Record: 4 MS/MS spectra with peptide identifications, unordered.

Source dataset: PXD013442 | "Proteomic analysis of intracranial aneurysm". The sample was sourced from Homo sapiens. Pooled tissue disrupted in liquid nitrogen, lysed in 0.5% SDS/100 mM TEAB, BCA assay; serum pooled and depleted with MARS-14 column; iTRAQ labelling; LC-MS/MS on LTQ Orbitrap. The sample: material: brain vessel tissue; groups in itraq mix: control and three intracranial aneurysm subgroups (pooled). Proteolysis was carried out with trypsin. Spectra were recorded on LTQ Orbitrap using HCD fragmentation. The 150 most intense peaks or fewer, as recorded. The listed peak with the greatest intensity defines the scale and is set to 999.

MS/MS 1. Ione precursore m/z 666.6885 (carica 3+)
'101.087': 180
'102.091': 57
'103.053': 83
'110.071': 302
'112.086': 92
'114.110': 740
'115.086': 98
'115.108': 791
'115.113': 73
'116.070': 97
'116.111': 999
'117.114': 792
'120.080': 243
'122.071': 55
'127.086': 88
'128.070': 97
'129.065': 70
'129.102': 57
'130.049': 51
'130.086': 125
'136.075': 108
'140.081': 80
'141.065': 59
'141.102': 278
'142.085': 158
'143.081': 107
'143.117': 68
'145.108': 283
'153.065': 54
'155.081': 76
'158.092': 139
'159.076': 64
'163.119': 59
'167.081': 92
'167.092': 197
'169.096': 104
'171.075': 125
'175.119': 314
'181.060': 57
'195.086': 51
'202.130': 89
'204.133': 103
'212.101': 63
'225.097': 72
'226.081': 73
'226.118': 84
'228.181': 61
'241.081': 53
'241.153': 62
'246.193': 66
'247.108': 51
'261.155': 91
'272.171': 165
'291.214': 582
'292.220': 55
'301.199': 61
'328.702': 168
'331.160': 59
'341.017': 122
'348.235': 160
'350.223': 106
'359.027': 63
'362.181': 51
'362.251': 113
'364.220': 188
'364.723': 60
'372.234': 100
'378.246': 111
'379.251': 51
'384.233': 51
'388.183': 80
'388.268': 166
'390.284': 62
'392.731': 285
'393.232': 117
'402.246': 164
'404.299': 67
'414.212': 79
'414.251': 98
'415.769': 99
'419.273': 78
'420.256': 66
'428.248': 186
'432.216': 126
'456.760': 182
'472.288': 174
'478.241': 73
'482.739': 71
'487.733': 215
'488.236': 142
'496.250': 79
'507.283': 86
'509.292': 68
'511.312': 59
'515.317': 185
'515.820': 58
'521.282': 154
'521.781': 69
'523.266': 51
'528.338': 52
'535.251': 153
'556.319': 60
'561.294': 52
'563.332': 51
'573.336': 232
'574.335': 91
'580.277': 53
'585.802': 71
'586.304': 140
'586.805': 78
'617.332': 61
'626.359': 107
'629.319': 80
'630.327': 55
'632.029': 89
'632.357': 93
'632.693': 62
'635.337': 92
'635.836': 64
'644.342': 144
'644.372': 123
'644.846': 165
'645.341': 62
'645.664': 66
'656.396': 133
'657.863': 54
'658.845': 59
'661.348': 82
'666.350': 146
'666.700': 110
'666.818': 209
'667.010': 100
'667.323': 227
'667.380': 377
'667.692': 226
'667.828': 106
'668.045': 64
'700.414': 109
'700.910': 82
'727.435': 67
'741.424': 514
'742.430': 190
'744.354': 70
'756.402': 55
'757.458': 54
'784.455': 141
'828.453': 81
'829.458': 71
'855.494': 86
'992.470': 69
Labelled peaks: 112.086 [immonium R-NH3], 114.110 [reporter ion], 115.108 [reporter ion], 115.113 [reporter ion], 116.111 [reporter ion], 117.114 [reporter ion], 145.108 [tag ion], 158.092 [y1-NH3], 175.119 [y1], 272.171 [y2], 328.702 [b6(2+)], 364.220 [b7(2+)], 364.723 [b7(2+) isotope], 392.731 [b8(2+)], 393.232 [b8(2+) isotope], 428.248 [b9(2+)], 456.760 [b10(2+)], 472.288 [y4], 511.312 [b4-NH3], 521.282 [b11(2+)], 521.781 [b11(2+) isotope], 528.338 [b4], 573.336 [y5], 574.335 [y5 isotope], 585.802 [b12(2+)], 626.359 [y6-H2O], 629.319 [b13(2+)], 644.372 [y6], 656.396 [b6], 727.435 [b7], 741.424 [y7], 742.430 [y7 isotope], 784.455 [b8], 828.453 [y8], 829.458 [y8 isotope], 855.494 [b9]
Ranked matches:
* [+144.1021]-RGLGAGAGAGEESPATSLPR (confidence 99%)
Molecular formula: C80[13C]3H140N27[15N]O29
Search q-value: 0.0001
Precursor neutral mass: 1997.044 Da

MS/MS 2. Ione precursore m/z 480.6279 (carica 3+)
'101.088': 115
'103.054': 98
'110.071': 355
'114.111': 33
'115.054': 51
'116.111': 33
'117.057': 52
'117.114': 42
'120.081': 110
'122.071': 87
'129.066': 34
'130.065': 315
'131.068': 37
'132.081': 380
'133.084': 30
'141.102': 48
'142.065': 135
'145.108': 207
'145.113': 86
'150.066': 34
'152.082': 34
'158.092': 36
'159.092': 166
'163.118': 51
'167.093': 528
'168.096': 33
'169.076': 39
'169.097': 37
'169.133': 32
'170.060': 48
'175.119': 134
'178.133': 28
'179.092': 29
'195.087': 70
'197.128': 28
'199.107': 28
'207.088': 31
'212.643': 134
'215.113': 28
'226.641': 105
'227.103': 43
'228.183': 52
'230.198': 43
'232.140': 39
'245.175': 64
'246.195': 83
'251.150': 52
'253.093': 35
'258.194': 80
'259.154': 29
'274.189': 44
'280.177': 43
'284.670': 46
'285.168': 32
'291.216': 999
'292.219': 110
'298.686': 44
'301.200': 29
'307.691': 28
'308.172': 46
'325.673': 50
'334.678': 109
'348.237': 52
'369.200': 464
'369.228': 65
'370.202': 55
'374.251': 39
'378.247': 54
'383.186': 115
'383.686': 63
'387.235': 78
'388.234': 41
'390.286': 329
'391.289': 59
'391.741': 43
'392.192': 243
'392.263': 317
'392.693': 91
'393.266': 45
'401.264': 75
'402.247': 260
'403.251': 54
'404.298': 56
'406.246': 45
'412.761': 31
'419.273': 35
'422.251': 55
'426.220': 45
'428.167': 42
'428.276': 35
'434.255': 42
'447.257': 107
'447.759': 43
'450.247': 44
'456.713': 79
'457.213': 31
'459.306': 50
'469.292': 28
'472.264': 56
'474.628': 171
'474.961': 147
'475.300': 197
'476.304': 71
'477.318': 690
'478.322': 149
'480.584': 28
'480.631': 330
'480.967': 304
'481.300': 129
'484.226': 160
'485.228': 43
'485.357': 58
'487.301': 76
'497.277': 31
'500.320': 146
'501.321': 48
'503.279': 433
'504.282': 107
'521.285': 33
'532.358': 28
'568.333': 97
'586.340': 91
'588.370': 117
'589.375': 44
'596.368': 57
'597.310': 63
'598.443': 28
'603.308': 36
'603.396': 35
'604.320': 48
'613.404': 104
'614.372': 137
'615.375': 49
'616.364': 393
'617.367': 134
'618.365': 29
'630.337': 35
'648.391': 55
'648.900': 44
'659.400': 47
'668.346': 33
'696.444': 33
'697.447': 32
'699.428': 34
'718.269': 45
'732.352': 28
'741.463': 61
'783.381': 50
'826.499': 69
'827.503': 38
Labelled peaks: 110.071 [immonium H], 114.111 [reporter ion], 116.111 [reporter ion], 117.114 [reporter ion], 230.198 [a1], 258.194 [b1], 274.189 [y1-NH3], 291.216 [y1], 292.219 [y1 isotope], 298.686 [y4-H2O(2+)], 307.691 [y4(2+)], 390.286 [y2], 391.289 [y2 isotope], 412.761 [y6(2+)], 459.306 [y3-H2O], 474.628 [precursor-H2O(3+)], 474.961 [precursor-H2O(3+) isotope], 475.300 [precursor-H2O(3+) 2nd isotope], 477.318 [y3], 478.322 [y3 isotope], 480.631 [precursor(3+)], 480.967 [precursor(3+) isotope], 481.300 [precursor(3+) 2nd isotope], 503.279 [b3], 504.282 [b3 isotope], 588.370 [a4], 589.375 [a4 isotope], 596.368 [y4-H2O], 614.372 [y4], 615.375 [y4 isotope], 616.364 [b4], 617.367 [b4 isotope], 618.365 [b4 2nd isotope], 826.499 [b6], 827.503 [b6 isotope]
Ranked matches:
* [+144.1021]-LMNLPLHSVK[+144.1021] (confidence 99%)
Molecular formula: C60[13C]6H114N16[15N]2O15S
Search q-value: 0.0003
Precursor neutral mass: 1438.862 Da

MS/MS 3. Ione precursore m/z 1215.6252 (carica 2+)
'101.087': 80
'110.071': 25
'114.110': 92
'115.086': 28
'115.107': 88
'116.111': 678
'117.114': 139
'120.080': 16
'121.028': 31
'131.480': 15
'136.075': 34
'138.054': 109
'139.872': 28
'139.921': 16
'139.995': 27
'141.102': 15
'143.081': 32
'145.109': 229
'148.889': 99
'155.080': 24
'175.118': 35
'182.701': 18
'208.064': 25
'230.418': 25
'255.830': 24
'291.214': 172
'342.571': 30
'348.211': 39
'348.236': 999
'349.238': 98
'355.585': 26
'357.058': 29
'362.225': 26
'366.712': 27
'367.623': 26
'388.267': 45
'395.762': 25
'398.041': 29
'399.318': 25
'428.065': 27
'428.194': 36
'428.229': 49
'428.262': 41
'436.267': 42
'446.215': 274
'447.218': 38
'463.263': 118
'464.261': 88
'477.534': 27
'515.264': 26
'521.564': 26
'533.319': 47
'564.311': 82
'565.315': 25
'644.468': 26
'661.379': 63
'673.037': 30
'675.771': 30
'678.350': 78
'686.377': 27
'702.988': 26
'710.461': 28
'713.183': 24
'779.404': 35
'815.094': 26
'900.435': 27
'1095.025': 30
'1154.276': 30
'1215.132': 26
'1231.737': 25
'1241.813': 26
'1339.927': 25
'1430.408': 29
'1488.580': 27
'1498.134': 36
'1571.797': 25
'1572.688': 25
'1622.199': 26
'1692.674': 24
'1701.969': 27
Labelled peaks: 114.110 [reporter ion], 115.107 [reporter ion], 116.111 [reporter ion], 117.114 [reporter ion], 120.080 [immonium F], 136.075 [immonium Y], 145.109 [tag ion], 291.214 [y1], 348.236 [y2], 349.238 [y2 isotope], 436.267 [YK[+144.1021] internal], 446.215 [b2], 447.218 [b2 isotope], 463.263 [y3], 533.319 [PYK[+144.1021] internal], 564.311 [y4], 565.315 [y4 isotope], 661.379 [PYK[+144.1021]Q internal], 678.350 [y5], 779.404 [y6]
Ranked matches:
* [+144.1021]-WDPYK[+144.1021]QGFGNVATNTDGK[+144.1021] (confidence 90%)
Molecular formula: C101[13C]9H164N27[15N]3O32
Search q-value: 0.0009
Precursor neutral mass: 2429.236 Da

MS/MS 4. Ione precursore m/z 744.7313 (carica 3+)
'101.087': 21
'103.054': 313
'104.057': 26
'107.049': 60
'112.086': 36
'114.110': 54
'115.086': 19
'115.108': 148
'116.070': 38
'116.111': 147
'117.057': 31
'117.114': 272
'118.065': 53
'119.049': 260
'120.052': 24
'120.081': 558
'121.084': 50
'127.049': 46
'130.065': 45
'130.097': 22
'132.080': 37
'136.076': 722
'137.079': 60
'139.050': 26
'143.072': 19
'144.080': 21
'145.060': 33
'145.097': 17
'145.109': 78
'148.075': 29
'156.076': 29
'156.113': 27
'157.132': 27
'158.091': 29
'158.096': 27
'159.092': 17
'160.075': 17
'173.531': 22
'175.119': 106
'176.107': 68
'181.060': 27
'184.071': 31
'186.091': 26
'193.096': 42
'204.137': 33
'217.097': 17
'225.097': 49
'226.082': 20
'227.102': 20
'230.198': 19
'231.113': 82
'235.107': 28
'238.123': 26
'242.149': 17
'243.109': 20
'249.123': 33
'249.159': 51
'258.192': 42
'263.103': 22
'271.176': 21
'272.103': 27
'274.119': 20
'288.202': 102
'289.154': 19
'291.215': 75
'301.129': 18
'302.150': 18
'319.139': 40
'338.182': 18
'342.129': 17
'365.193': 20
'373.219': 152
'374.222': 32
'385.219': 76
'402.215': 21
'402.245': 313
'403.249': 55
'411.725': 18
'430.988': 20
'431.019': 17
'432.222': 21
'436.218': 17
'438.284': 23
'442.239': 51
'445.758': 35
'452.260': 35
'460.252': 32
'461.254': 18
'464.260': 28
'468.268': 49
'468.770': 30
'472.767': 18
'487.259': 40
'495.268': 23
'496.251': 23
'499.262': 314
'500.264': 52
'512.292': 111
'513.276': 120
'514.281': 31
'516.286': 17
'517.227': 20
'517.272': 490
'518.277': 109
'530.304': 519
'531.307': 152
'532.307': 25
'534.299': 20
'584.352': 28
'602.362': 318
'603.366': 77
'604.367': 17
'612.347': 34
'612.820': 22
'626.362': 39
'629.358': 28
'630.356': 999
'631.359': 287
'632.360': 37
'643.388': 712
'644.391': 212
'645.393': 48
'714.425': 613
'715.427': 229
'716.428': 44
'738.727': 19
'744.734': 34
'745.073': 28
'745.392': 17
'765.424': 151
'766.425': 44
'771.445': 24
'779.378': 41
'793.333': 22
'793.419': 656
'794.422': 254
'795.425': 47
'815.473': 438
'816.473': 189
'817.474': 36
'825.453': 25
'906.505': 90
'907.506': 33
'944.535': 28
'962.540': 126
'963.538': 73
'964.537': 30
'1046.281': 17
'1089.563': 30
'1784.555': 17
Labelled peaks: 112.086 [immonium R-NH3], 114.110 [reporter ion], 115.108 [reporter ion], 116.111 [reporter ion], 117.114 [reporter ion], 120.081 [immonium F], 121.084 [immonium F isotope], 127.049 [SG-H2O internal], 136.076 [immonium Y], 137.079 [immonium Y isotope], 145.060 [SG internal], 145.109 [tag ion], 158.091 [y1-NH3], 175.119 [y1], 230.198 [a1], 231.113 [FT-H2O internal], 242.149 [IQ internal], 243.109 [QN internal], 249.123 [FT internal], 258.192 [b1], 271.176 [y2-NH3], 288.202 [y2], 373.219 [b2], 374.222 [b2 isotope], 385.219 [y3-NH3], 402.245 [y3], 403.249 [y3 isotope], 442.239 [b3-H2O], 460.252 [b3], 461.254 [b3 isotope], 472.767 [y8-H2O(2+)], 499.262 [b4-H2O], 500.264 [b4-H2O isotope], 512.292 [y4-H2O], 513.276 [y4-NH3], 514.281 [y4-NH3 isotope], 517.272 [b4], 518.277 [b4 isotope], 530.304 [y4], 531.307 [y4 isotope], 532.307 [y4 2nd isotope], 602.362 [a5], 603.366 [a5 isotope], 604.367 [a5 2nd isotope], 612.347 [b5-H2O], 626.362 [y5-NH3], 630.356 [b5], 631.359 [b5 isotope], 632.360 [b5 2nd isotope], 643.388 [y5], 644.391 [y5 isotope], 645.393 [y5 2nd isotope], 714.425 [y6], 715.427 [y6 isotope], 716.428 [y6 2nd isotope], 738.727 [precursor-H2O(3+)], 744.734 [precursor(3+)], 745.073 [precursor(3+) isotope], 765.424 [a6], 766.425 [a6 isotope], 793.419 [b6], 794.422 [b6 isotope], 795.425 [b6 2nd isotope], 815.473 [y7], 816.473 [y7 isotope], 817.474 [y7 2nd isotope], 906.505 [b7], 907.506 [b7 isotope], 944.535 [y8-H2O], 962.540 [y8], 963.538 [y8 isotope], 964.537 [y8 2nd isotope], 1089.563 [b10-H2O]
Ranked matches:
* [+144.1021]-IDSGLYLGSGYFTAIQNLR (confidence 99%)
Molecular formula: C99[13C]3H158N25[15N]O30
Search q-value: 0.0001
Precursor neutral mass: 2231.172 Da